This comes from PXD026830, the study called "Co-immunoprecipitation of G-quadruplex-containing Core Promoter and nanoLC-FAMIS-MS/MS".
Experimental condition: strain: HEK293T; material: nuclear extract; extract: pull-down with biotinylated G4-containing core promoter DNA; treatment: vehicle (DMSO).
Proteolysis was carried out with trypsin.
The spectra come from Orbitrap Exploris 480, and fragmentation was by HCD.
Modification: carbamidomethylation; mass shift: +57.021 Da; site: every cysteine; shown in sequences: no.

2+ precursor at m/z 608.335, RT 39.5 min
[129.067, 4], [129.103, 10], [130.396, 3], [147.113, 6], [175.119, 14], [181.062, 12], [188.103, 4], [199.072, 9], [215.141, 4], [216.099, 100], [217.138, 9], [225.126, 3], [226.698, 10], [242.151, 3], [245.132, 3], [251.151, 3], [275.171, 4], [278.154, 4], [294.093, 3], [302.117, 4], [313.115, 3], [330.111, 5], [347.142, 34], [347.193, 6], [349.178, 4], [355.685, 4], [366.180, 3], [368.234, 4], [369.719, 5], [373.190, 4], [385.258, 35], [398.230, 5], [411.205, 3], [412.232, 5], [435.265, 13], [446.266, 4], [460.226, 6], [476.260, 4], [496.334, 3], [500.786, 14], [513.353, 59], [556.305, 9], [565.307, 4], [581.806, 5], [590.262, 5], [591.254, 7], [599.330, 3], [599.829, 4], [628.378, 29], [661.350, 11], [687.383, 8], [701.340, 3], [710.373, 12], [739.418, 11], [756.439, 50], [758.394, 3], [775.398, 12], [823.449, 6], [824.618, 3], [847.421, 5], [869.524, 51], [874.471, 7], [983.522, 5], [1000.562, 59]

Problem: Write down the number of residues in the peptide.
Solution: Number of residues: 10.

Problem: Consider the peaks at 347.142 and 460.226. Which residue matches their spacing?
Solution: Between the peaks lies a gap of 113.084, matching leucine or isoleucine (L/I), for which the residue mass is 113.084.

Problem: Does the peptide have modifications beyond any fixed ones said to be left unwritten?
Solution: None.

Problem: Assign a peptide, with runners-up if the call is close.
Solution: SQMLQDKPLR
Est. probability: 0.90

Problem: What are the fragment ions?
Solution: 216.099 (b2); 1000.562 (y8); 513.353 (y4); 869.524 (y7); 756.439 (y6); 385.258 (y3); 347.142 (b3); 628.378 (y5); 500.786 (y8++); 175.119 (y1); 435.265 (y7++); 739.418 (y6-NH3); 556.305 (y9-NH3++); 199.072 (b2-NH3); 217.138 (internal-ML-CO); 460.226 (b4); 369.719 (y6-H2O++); 330.111 (b3-NH3); 599.829 (prec-H2O++ 13C); 368.234 (y3-NH3); 373.190 (internal-QML); 188.103 (a2); 242.151 (internal-LQ); 599.330 (prec-H2O++); 245.132 (internal-ML)

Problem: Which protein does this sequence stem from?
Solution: Coiled-coil domain-containing protein 86 (CCDC86, Q9H6F5), residues 255 to 264.

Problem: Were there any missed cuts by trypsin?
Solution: No, none.

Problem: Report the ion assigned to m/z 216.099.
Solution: The identity of the m/z 216.099 peak is b2: the first 2 residues (SQ), charge 1+.